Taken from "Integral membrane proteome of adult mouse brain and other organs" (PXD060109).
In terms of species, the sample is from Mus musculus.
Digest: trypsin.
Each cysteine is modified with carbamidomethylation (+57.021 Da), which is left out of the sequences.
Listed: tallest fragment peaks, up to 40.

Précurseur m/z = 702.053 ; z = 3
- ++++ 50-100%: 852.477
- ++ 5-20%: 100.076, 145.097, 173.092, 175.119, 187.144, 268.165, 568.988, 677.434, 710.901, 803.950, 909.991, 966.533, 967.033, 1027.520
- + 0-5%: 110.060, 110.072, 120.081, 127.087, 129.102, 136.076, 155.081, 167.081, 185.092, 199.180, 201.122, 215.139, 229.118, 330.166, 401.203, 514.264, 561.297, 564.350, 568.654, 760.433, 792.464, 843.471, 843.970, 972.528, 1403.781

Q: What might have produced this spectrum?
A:
1) ATLDPSVPRDFIDIYLLR (confidence 0.99)

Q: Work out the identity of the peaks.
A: 120.081 is imm F | 136.076 is imm Y | 145.097 is a(2) | 155.081 is b(2)-H2O | 167.081 is internal PS-H2O | 173.092 is b(2) | 175.119 is y(1) | 185.092 is internal PS | 187.144 is internal TL-CO | 201.122 is internal LD-CO | 215.139 is internal TL | 229.118 is internal LD | 268.165 is b(3)-H2O | 330.166 is internal TLD | 401.203 is b(4) | 564.350 is y(4) | 677.434 is y(5) | 710.901 is y(11) 2+ | 760.433 is y(12) 2+ | 792.464 is y(6) | 803.950 is y(13) 2+ | 843.471 is y(14)-H2O 2+ | 843.970 is y(14)-NH3 2+ | 852.477 is y(14) 2+ | 909.991 is y(15) 2+ | 966.533 is y(16) 2+ | 967.033 is y(16) 2+ M+1

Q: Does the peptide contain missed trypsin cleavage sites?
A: Yes; the enzyme missed 1, after R9.

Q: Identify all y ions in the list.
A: y1, y4, y5, y6, y11, y12, y13, y14, y15 and y16.

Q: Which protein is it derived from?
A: Cytochrome P450 2B10 (Cyp2b10, P12791), residues 254 to 271.